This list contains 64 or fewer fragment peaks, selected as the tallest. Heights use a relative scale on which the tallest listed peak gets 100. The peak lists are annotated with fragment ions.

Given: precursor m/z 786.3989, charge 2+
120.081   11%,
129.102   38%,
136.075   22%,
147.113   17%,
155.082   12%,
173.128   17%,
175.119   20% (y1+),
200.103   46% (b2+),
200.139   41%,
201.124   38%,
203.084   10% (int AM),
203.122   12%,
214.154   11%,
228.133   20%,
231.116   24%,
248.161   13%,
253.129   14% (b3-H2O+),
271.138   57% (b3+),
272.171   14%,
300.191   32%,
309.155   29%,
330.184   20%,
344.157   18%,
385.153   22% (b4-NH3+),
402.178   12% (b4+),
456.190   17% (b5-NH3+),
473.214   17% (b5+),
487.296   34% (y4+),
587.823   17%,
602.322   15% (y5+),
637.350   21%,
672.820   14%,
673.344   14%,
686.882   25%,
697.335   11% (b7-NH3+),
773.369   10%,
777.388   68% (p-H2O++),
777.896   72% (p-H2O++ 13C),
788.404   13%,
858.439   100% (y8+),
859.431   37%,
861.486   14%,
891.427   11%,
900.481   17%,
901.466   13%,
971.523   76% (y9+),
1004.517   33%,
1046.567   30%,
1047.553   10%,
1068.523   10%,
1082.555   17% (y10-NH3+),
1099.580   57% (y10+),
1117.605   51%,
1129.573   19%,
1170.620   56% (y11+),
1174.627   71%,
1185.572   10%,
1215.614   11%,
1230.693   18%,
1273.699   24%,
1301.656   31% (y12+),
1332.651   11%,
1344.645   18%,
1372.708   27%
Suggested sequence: QAAMAQLANADAQLR
Confidence in the match: 0.99
Mods: none; Formula: C64H110N22O22S; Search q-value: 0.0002; Source protein: Efflux RND transporter periplasmic adaptor subunit (JAZ07_15745, A0A9E4N4Q0); Measured neutral mass: 1570.783 Da

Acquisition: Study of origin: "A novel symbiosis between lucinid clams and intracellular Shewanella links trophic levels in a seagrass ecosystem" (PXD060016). Recorded for this sample: organism: Loripes orbiculatus with symbionts (Candidatus Thiodiazotropha taylori, Shewanella sp.); material: gill tissue; setting: intertidal seagrass sediment. Digested with trypsin. Mass spectrometer: Q Exactive HF. Fragmentation method: HCD.